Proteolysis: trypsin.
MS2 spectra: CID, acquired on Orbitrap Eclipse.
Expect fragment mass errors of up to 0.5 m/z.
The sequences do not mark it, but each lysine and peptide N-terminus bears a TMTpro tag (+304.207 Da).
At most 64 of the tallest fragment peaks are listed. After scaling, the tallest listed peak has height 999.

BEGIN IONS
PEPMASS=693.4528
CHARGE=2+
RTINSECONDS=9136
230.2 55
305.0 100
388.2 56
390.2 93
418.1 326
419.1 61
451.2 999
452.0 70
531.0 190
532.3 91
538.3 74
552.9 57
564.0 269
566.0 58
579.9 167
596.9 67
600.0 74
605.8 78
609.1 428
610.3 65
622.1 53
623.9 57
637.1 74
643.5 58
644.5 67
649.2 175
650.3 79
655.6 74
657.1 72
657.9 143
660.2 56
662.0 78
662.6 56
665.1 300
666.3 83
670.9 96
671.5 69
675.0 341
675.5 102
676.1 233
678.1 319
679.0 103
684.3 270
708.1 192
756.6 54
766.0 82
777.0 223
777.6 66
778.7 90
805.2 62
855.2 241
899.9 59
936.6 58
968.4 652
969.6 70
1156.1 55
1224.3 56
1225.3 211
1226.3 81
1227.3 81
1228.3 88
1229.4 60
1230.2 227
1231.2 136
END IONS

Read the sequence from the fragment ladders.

For the precursor at m/z 693.4528 in charge state 2+, the neutral mass is 1384.891 Da.

y ladder from the C-terminus, baseline water + proton = 19.018:
y1 451.2: +432.2 = K(+304.21)
y3 609.1: +157.9 = a mass that would fit A + S, or G + T
y4 708.1: +99.0 = V
y5 855.2: +147.1 = F
y6 968.4: +113.2 = L/I
Subtracting the last y ion from MH+: 417.5 = L/I with the terminal +304.21

b ladder, read from the N-terminal end, beginning with a proton (1.007):
b1 418.1: +417.1 = L/I with the terminal +304.21
b2 531.0: +112.9 = L/I
b3 678.1: +147.1 = F

So far the sequence reads LLFV<157.9>K, with masses in place of the unread parts. Any L could be I.

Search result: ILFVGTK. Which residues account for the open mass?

The gap of 157.9 is GT, calculated 158.069.
Calculated mass 1384.894 Da; observed 1384.891 Da.

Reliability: 0.98
Fragment matches:
| m/z | ion |
|---|---|
| 390.2 | a1 |
| 418.1 | b1 |
| 419.1 | b1 iso1 |
| 451.2 | y1 |
| 452.0 | y1 iso1 |
| 531.0 | b2 |
| 609.1 | y3 |
| 610.3 | y3 iso1 |
| 660.2 | b3-H2O |
| 678.1 | b3 |
| 679.0 | b3 iso1 |
| 684.3 | precursor-H2O²⁺ |
| 708.1 | y4 |
| 855.2 | y5 |
| 968.4 | y6 |
| 969.6 | y6 iso1 |